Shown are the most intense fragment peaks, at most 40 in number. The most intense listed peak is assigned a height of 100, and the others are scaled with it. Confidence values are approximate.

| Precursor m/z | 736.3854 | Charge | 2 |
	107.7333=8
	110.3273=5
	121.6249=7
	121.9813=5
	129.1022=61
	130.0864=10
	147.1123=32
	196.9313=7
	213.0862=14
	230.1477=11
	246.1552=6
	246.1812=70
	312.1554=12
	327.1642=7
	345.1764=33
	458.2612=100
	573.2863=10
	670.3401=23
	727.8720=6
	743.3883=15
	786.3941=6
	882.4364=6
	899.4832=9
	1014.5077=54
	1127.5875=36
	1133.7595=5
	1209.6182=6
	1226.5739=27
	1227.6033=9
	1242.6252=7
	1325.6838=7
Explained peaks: [(147.11, "y1"), (246.18, "y2"), (458.26, "y4"), (573.29, "y5"), (743.39, "y7"), (1127.59, "y11"), (1242.63, "y12"), (230.15, "b2"), (345.18, "b3"), (786.39, "b8"), (899.48, "b9"), (1014.51, "b10"), (1226.57, "b12"), (129.10, "y1-H2O"), (130.09, "y1-NH3"), (327.16, "b3-H2O"), (727.87, "parent-NH3²⁺"), (213.09, "int(DP)"), (312.16, "int(PDV)")]
Proposed peptide: KTDPSSLGIDPDVK 0.99
Precursor error: -0.2 ppm | Cleavages seen: 8 of 13 | Protein match: Carboxypeptidase (ASPBRDRAFT_148929, A0A1L9UNY5) | Residues: 139-152

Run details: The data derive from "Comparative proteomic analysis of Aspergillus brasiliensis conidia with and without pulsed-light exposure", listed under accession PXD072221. The sample was obtained from Aspergillus brasiliensis CBS 101740. Proteins briefly migrated in SDS-PAGE, excised as a single band, cysteines alkylated, trypsin digested; label-free LC-MS/MS on a Q Exactive HF. Experimental condition: strain: CBS 101740; material: conidia; treatment: pulsed light; dose: 1.24 J/cm2. The sample was digested using trypsin. Instrument: Q Exactive HF.